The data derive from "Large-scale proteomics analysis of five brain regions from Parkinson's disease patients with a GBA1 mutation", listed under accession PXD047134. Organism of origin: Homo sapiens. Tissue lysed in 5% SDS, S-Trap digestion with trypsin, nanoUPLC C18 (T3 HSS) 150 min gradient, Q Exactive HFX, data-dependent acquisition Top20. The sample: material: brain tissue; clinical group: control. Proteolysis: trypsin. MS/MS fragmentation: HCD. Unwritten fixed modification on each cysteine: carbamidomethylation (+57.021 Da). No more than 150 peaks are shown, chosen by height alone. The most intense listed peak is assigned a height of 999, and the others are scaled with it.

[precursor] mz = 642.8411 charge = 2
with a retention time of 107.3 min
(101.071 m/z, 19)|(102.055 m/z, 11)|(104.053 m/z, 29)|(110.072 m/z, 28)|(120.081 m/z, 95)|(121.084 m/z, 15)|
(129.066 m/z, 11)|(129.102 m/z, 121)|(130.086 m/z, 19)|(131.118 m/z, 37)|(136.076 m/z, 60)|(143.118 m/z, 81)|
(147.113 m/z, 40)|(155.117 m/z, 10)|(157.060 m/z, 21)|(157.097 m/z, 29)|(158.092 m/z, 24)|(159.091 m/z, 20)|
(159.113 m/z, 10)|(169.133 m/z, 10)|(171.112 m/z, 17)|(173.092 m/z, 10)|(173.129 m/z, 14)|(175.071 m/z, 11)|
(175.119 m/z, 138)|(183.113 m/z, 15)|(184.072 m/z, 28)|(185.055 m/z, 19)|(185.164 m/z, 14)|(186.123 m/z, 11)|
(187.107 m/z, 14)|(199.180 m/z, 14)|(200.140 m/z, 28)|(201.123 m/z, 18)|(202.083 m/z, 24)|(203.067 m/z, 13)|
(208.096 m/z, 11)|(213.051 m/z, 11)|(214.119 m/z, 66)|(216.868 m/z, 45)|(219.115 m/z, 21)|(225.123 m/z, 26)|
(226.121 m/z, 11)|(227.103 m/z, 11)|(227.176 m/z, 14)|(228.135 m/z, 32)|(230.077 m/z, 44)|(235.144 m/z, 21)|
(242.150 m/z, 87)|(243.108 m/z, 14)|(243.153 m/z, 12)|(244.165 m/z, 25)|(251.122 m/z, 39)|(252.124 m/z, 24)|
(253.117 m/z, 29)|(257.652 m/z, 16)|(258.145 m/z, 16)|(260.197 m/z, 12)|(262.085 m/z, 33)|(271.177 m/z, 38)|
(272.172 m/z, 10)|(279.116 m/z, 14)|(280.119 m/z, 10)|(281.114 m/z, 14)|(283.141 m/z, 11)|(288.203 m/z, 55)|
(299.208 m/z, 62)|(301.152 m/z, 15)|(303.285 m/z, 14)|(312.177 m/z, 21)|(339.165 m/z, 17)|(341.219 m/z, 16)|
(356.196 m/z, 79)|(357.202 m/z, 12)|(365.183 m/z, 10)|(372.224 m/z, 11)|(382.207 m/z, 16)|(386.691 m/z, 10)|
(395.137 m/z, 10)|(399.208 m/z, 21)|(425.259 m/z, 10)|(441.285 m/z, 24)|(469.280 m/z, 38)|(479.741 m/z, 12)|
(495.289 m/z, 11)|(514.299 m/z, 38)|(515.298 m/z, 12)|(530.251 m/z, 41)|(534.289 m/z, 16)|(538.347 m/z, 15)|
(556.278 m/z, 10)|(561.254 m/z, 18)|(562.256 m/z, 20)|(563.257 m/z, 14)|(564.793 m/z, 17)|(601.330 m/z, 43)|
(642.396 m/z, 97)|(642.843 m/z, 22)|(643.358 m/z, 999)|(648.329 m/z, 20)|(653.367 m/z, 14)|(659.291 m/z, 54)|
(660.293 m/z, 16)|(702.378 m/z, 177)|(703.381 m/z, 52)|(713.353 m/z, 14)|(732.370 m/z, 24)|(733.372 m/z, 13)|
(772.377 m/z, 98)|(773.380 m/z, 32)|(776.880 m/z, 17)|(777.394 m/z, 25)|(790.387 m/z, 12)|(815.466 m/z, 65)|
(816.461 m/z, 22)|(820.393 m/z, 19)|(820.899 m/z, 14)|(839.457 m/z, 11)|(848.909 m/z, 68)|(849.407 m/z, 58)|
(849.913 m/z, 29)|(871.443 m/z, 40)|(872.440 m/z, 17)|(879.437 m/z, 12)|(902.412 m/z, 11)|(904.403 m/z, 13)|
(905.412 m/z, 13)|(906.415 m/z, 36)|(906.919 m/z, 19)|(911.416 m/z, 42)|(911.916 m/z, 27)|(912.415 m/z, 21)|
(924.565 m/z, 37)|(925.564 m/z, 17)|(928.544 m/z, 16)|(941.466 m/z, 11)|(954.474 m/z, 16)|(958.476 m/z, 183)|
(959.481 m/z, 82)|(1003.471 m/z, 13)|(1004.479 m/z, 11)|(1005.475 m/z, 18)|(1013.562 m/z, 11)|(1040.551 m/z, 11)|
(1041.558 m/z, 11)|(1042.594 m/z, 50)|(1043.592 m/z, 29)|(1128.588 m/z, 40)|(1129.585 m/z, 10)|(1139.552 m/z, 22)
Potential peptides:
- GVGISVLEMSHR, firm, 99%
PTMs: none
Molecular formula: C54H93N17O17S
Calculated monoisotopic mass: 1283.6656 Da
Error: +1.6 ppm
Matched intensity: 23%
Bonds covered: 10 of 11
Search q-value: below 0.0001
Source protein: Phosphoserine aminotransferase (PSAT1, Q9Y617)
Protein positions: 34-45
Precursor neutral mass: 1283.668 Da
Peak assignments: 175.119 y1 | 312.177 y2 | 399.208 y3 | 530.251 y4 | 659.291 y5 | 772.377 y6 | 386.691 y6 2+ | 871.443 y7 | 958.476 y8 | 479.741 y8 2+ | 1128.588 y10 | 564.793 y10 2+ | 157.097 b2 | 214.119 b3 | 158.092 y1-NH3 | 556.278 y10-NH3 2+ | 495.289 b6-H2O | 129.102 a2 | 186.123 a3 | 642.843 precursor 2+ | 258.145 internal-GIS | 102.055 imm(E) | 104.053 imm(M) | 110.072 imm(H) | 660.293 y5 isotope | 773.380 y6 isotope | 872.440 y7 isotope | 959.481 y8 isotope | 1129.585 y10 isotope
Likely also present: NDGSQERPYFMSPELR, charge 3, m/z 642.63; its peaks: 230.077 b2 | 288.203 y2 | 514.299 y4 | 601.330 y5 | 732.370 y6 | 879.437 y7 | 1139.552 y9